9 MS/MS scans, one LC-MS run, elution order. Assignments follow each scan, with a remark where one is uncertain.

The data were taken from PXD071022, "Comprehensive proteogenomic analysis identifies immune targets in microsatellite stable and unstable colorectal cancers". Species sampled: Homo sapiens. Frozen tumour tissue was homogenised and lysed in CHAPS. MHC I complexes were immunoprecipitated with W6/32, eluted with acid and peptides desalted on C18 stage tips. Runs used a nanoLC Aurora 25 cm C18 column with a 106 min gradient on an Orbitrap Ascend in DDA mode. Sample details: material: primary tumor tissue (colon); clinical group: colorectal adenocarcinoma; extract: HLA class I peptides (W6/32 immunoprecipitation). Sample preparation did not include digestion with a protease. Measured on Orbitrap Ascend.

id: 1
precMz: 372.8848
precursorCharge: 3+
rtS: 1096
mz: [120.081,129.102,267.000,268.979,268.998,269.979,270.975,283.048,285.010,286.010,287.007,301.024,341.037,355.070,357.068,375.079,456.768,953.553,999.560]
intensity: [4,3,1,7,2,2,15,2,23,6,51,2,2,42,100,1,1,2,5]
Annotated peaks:
mz,ion
129.102,b2++ +KK
456.768,b7++
999.560,b8+ +S
Peptide call: KKRQLEESV
Reliability: 75%
Runners-up: none
Measured neutral mass: 1115.633 Da

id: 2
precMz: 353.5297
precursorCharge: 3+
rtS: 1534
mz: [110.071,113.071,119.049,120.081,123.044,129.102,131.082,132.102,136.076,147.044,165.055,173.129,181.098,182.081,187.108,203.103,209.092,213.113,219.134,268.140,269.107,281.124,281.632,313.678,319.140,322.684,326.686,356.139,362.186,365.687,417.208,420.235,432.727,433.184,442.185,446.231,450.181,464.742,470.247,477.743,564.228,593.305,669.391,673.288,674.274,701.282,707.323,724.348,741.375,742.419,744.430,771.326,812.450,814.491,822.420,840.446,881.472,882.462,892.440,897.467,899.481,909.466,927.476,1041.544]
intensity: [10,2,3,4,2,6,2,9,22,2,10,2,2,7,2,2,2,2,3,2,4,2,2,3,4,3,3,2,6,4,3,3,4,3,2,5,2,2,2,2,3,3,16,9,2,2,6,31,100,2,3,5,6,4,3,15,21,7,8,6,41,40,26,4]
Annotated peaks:
mz,ion
132.102,y1+ +L
219.134,y2+ +S
470.247,b4+
313.678,b5++ +R
741.375,b6+ +D
840.446,b7+ +V
927.476,b8+ +S
268.140,b2-NH3+
724.348,b6-NH3+
362.186,b6-H2O++
909.466,b8-H2O+
812.450,a7+
899.481,a8+
187.108,int VS
Peptide call: QRGQRDVSL
Reliability: 90%
Runners-up: none
Molecular formula: C42H75N17O15
Measured neutral mass: 1057.567 Da

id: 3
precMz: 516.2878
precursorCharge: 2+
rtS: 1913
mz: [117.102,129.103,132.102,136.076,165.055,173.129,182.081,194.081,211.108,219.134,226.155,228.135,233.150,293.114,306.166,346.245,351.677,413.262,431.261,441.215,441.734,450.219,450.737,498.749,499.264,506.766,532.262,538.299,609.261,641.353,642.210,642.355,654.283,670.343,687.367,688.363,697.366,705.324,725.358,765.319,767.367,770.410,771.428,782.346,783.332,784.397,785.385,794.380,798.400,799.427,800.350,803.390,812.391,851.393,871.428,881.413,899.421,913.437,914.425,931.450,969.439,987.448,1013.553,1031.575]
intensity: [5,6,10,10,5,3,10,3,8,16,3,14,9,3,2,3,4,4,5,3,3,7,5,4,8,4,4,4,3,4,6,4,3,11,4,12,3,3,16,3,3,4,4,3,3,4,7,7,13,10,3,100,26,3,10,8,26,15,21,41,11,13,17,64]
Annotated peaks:
mz,ion
132.102,y1+ +L
233.150,y2+ +T
413.262,b3+ +RKQ
641.353,b5+ +PM
799.427,b7+ +SA
450.737,b8++ +T
441.734,b8-H2O++
771.428,a7+
Peptide call: RKQPMSATL
Reliability: 30%
Runners-up: none
Measured neutral mass: 1030.561 Da

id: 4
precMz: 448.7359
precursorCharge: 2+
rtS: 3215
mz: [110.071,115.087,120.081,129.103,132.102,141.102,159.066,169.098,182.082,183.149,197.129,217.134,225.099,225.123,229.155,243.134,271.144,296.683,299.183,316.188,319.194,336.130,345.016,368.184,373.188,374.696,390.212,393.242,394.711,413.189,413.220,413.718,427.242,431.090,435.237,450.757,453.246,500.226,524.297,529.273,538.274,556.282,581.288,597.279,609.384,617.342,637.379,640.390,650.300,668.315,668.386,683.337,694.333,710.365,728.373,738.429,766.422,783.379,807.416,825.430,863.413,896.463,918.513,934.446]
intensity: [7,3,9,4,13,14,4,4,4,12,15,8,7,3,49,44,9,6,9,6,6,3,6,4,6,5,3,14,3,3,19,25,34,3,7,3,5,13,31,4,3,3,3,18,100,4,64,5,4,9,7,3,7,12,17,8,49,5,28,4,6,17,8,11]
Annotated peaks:
mz,ion
132.102,y1+ +L
229.155,y2+ +P
316.188,y3+ +S
453.246,y4+ +H
728.373,y6+ +FQ
825.430,y7+ +P
413.220,y7++
169.098,b2+ +AP
581.288,b5+ +FQH
668.315,b6+ +S
435.237,y4-H2O+
710.365,y6-H2O+
807.416,y7-H2O+
650.300,b6-H2O+
141.102,a2+
896.463,precursor+
373.188,int PFQ
500.226,int FQHS
597.279,int PFQHS
694.333,int PFQHSP
110.071,H immonium
120.081,F immonium
Peptide call: APFQHSPL
Reliability: 95%
Runners-up: none
Molecular formula: C42H61N11O11
Measured neutral mass: 895.457 Da

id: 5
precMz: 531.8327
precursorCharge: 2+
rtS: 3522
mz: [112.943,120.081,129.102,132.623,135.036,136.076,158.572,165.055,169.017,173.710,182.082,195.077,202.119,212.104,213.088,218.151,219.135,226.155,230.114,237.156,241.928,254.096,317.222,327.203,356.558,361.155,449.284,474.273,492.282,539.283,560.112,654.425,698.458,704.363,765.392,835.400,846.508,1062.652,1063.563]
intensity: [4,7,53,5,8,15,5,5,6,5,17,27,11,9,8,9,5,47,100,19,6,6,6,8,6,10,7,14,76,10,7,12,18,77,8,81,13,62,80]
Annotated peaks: none
Peptide call: no confident match
Measured neutral mass: 1061.651 Da

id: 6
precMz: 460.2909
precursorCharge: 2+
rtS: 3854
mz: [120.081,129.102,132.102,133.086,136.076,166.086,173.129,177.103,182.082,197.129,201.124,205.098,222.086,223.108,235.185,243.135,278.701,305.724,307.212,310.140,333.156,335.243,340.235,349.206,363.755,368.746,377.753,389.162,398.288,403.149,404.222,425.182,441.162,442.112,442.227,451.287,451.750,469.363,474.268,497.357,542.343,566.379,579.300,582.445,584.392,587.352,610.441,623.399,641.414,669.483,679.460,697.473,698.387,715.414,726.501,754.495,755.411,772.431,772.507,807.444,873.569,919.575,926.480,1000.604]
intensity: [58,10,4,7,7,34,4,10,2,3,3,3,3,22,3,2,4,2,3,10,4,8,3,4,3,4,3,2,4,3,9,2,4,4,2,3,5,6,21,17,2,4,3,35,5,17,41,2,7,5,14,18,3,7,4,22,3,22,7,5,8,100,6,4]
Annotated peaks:
mz,ion
166.086,y1+ +F
223.108,y2+ +G
310.140,y3+ +S
398.288,b3+ +RKL
497.357,b4+ +V
610.441,b5+ +L
305.724,b5++
697.473,b6+ +S
754.495,b7+ +G
377.753,b7++
205.098,y2-H2O+
679.460,b6-H2O+
340.235,b6-H2O++
368.746,b7-H2O++
469.363,a4+
582.445,a5+
726.501,a7+
451.287,precursor-H2O++
919.575,precursor+
120.081,F immonium
Peptide call: RKLVLSGF
Reliability: 85%
Runners-up: none
Molecular formula: C43H74N12O10
Measured neutral mass: 918.567 Da

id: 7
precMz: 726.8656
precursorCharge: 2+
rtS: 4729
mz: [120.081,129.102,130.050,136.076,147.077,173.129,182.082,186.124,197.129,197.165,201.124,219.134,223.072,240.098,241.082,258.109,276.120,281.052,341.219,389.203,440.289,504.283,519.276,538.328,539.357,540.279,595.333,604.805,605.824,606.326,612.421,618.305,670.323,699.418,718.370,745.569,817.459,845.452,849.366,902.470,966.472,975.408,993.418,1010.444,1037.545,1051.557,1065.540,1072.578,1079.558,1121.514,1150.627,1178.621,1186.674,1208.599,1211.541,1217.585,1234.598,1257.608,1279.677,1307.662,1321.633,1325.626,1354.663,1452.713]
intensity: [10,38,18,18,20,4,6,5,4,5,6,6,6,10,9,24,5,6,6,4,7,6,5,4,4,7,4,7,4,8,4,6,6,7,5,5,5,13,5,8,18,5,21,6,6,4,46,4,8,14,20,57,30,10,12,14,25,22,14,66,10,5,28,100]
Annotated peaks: none
Peptide call: no confident match
Measured neutral mass: 1451.717 Da

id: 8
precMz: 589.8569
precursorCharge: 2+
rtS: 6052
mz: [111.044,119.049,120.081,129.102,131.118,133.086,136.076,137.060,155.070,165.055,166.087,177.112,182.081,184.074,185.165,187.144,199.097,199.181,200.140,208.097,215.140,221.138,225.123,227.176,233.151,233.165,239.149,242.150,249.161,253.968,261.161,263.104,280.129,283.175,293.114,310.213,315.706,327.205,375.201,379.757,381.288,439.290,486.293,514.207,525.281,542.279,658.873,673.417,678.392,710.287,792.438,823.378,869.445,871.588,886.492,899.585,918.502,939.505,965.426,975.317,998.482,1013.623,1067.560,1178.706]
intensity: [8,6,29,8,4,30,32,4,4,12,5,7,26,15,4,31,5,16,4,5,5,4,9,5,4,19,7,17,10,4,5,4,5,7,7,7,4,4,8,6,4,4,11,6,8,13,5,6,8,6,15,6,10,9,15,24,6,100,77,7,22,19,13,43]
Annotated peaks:
mz,ion
166.087,y1+ +F
280.129,y2+ +N
673.417,b5+
899.585,b7+ +II
1013.623,b8+ +N
263.104,y2-NH3+
375.201,y3-H2O+
239.149,b2-H2O+
871.588,a7+
1178.706,precursor+
120.081,F immonium
Peptide call: KQRLFIINF
Reliability: 40%
Runners-up: none
Measured neutral mass: 1177.699 Da
Probably co-isolated: IQFNLRNLY (2+, m/z 590.83): y1+ 182.081, b2+ 242.150, y5+ 678.392, y6+ 792.438, b7+ 886.492, y7+ 939.505, y8+ 1067.560

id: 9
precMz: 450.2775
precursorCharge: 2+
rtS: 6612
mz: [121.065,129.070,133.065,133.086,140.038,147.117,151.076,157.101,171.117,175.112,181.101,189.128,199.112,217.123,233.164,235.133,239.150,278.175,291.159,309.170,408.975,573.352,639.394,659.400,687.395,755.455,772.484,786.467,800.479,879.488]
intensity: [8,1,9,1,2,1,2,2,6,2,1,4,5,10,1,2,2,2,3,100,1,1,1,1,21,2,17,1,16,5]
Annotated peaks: none
Peptide call: unknown
Measured neutral mass: 898.540 Da